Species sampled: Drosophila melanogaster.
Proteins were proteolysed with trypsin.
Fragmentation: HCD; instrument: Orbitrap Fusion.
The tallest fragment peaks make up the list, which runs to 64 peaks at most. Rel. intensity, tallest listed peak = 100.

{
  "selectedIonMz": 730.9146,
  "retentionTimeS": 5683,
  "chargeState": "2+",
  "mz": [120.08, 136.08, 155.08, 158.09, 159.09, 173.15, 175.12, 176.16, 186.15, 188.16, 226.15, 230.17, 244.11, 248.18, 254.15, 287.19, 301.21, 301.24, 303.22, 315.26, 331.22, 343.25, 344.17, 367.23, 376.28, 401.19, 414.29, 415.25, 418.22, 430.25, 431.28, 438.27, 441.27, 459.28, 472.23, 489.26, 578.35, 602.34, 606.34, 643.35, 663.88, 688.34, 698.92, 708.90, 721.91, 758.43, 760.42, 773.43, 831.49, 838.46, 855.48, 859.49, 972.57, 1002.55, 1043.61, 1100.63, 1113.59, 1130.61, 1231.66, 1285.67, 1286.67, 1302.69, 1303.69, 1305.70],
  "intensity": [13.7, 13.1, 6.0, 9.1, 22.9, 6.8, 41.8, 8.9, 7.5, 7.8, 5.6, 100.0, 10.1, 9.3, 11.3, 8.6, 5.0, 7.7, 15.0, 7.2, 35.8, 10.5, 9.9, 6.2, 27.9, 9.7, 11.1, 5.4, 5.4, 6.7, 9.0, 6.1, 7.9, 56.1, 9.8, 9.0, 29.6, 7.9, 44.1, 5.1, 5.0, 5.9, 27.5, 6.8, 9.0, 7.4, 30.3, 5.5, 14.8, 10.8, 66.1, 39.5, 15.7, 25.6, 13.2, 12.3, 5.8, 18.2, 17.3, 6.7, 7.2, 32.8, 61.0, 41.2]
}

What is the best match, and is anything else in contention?
[TMT6plex]-TQFPGVLAGWR 0.99

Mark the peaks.
Imm-F = 120.08 | PG internal = 155.08 | y1-NH3 = 158.09 | Imm-W = 159.09 | y1 = 175.12 | tag ion = 230.17 | GW internal = 244.11 | PGV internal = 254.15 | a1 = 303.22 | b1 = 331.22 | y2-NH3 = 344.17 | PGVL internal = 367.23 | y3-NH3 = 401.19 | y3 = 418.22 | a2 = 431.28 | PGVLA internal = 438.27 | b2-H2O = 441.27 | b2 = 459.28 | y4-NH3 = 472.23 | y4 = 489.26 | a3 = 578.35 | y5 = 602.34 | b3 = 606.34 | prec-H2O 2+ = 721.91 | y7 = 758.43 | b5 = 760.42 | a6 = 831.49 | y8-NH3 = 838.46 | y8 = 855.48 | b6 = 859.49 | b7 = 972.57 | y9 = 1002.55 | b8 = 1043.61 | b9 = 1100.63 | y10-NH3 = 1113.59 | y10 = 1130.61

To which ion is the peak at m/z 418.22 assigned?
The m/z 418.22 peak is y3, meaning the last 3 residues (GWR), charge 1+.